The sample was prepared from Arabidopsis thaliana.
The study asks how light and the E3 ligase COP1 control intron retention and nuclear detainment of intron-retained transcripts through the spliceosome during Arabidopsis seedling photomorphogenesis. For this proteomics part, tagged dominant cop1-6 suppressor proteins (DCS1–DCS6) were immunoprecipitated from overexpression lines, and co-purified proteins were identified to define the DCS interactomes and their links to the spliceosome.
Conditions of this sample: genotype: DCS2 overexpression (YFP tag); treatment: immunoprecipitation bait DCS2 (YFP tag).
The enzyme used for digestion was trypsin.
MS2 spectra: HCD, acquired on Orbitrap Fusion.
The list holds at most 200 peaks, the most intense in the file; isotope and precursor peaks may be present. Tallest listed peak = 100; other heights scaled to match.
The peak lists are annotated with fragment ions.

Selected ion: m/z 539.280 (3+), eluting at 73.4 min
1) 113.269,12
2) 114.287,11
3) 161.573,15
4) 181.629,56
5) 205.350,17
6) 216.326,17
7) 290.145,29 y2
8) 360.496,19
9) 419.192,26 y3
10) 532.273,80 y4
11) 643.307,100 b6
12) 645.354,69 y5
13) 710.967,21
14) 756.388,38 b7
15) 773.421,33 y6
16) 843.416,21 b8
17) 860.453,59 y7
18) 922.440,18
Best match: KADEQALSQLLEDR, 99%
Calculated mass: 1614.8213 Da; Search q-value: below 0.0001; Measured neutral mass: 1614.818 Da; Stretches of unproven order: K1-A6, D13-R14